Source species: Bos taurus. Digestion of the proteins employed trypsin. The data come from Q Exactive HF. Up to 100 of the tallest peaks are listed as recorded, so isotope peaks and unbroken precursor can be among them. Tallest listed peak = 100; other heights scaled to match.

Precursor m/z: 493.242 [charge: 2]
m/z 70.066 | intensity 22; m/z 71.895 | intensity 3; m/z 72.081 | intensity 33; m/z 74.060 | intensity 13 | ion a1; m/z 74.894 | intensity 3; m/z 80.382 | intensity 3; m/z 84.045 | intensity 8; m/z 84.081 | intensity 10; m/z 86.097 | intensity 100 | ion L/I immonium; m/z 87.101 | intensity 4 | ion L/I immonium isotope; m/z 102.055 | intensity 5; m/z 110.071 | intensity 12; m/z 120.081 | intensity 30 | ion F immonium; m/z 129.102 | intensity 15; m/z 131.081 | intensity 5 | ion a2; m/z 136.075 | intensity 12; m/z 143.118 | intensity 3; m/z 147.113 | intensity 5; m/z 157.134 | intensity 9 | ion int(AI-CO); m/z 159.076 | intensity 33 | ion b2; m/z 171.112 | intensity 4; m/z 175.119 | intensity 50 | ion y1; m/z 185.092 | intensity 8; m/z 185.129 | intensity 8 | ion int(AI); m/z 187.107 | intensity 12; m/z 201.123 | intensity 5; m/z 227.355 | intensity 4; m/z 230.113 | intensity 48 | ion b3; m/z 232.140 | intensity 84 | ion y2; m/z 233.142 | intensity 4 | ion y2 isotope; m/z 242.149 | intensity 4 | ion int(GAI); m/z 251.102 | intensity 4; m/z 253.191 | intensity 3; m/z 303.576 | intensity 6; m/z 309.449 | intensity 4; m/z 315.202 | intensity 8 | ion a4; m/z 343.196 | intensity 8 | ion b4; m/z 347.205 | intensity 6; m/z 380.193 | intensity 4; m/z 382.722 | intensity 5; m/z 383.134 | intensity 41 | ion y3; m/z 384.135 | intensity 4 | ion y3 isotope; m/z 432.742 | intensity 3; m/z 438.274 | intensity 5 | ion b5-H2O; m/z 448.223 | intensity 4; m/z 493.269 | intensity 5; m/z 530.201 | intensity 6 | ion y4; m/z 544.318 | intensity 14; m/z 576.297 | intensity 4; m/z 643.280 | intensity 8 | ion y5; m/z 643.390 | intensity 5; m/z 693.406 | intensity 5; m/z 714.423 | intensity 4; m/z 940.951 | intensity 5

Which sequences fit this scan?
TGAILFC(triox)GR
Chance of being right: 0.90

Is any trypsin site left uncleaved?
No missed cleavages.

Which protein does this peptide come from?
Serpin B6 (SERPINB6, O02739), residues 366 to 374; the same sequence is also encoded elsewhere (other genes: 4).

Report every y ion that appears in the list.
y1, y2, y3, y4 and y5.